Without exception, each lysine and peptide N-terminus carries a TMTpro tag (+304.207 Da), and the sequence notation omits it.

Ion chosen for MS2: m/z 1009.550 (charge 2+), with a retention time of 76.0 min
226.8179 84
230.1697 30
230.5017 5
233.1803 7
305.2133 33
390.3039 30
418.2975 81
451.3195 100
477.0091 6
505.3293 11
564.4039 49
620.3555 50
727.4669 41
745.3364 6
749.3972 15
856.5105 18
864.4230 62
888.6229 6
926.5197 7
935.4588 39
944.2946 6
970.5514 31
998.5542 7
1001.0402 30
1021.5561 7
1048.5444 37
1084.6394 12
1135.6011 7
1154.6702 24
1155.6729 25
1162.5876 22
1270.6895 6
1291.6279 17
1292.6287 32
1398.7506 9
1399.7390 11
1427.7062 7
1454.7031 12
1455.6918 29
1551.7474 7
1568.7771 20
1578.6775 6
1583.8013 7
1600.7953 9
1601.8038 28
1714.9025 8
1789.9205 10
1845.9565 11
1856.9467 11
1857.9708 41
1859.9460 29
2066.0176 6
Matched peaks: 451.32 y1, 564.40 y2, 727.47 y3, 856.51 y4, 970.55 y5, 1154.67 y7, 1398.75 y9, 1600.80 y11, 418.30 b1, 505.33 b2, 620.36 b3, 749.40 b4, 864.42 b5, 935.46 b6, 1048.54 b7, 1162.59 b8, 1291.63 b9, 1454.70 b10, 390.30 a1, 1001.04 precursor-17^2, 305.21 cleaved tag, 1155.67 y7 M+1
Best match: ISDEDALNEYLK (prob. 0.99)
Calculated monoisotopic mass: 2017.0865 Da
Intensity explained: 62%
Observed mass: 2017.085 Da

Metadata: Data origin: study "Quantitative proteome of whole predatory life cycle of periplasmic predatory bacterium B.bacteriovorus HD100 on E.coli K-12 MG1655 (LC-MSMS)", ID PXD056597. Derived from Bdellovibrio bacteriovorus HD100. Recorded for this sample: strain: HD100 and K-12 MG1655; material: cell pellet; genotype: wild type; medium: Ca/HEPES buffer. Digested with trypsin. The instrument in this experiment was Orbitrap Fusion Lumos.